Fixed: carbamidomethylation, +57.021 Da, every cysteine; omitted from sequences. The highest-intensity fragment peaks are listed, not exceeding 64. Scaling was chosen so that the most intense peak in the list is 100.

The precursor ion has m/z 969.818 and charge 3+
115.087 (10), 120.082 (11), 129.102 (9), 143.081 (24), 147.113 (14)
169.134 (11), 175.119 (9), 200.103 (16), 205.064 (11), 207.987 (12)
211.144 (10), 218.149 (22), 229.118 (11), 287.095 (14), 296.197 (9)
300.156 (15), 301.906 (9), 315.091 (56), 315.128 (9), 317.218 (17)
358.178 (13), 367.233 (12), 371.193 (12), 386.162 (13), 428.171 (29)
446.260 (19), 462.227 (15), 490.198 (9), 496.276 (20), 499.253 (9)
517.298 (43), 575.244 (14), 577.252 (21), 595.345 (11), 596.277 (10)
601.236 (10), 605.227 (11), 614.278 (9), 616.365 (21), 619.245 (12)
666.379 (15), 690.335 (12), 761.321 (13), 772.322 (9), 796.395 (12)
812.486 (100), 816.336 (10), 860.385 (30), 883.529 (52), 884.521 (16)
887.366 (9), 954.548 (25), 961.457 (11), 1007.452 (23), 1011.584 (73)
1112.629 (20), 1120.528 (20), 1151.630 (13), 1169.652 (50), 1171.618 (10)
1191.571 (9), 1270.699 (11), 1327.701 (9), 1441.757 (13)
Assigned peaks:
147.113  y1
218.149  y2
317.218  y3
446.260  y4
517.298  y5
616.365  y6
812.486  y8
883.529  y9
954.548  y10
1011.584  y11
1112.629  y12
1169.652  y13
1270.699  y14
1441.757  y17
143.081  b2
371.193  b4
499.253  b6
614.278  b7
761.321  b8
860.385  b9
1007.452  b10
1120.528  b11
1191.571  b12
129.102  y1-H2O
1151.630  y13-H2O
596.277  b7-H2O
115.087  a2
200.103  int(AAG)
205.064  int(GM[Oxidation])
229.118  int(LD)
296.197  int(PVV)
300.156  int(ALD)
367.233  int(APVV)
496.276  int(PVVAE)
595.345  int(PVVAEV)
120.082  immonium F
Suggested sequence: AALDGADM[Oxidation]VFIAAGM[Oxidation]GGGTGTGAAPVVAEVAK
Confidence: 99%
Runners-up: none close
Monoisotopic mass: 2906.4154 Da
Intensity explained: 67%
Neutral mass: 2906.432 Da
Order not fixed by the main ion series: L3-D4, G5-A6, A13-M15, P25-V26

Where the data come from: Digested with trypsin. Mass spectrometer Q Exactive, fragmentation HCD.